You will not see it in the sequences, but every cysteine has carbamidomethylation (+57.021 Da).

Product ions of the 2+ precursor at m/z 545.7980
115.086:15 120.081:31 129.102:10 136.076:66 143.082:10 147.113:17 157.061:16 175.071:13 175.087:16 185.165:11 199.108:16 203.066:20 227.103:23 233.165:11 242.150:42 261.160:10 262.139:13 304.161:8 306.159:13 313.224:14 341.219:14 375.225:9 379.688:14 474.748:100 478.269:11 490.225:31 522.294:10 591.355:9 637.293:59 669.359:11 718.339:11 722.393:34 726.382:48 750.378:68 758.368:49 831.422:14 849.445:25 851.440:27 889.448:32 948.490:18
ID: AGLVLFGNDGK
Conf.: firm, 99%
Theoretical neutral mass: 1089.5819 Da | Intensity explained: 32% | Cleavages seen: 5 of 10 | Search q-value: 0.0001 | Observed mass: 1089.581 Da | Stretches of unproven order: A1-L3, G7-G10
Peaks accounted for: 120.08 is immonium F | 129.10 is y1-H2O | 147.11 is y1 | 242.15 is b3 | 313.22 is a4 | 341.22 is b4 | 490.23 is y5 | 637.29 is y6 | 750.38 is y7 | 849.45 is y8
Likely co-fragmented peptide: SDYGFFIDK (2+), giving 203.07 is b2 | 262.14 is y2 | 375.23 is y3 | 522.29 is y4 | 669.36 is y5 | 726.38 is y6 | 889.45 is y7

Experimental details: The sample under study is from Scophthalmus maximus. Sample details: material: liver lipid droplets; time: 48 hours post-injection; treatment: PBS injection (control). Digest: trypsin. For these measurements the instrument was Q Exactive HF and fragmentation was done by HCD.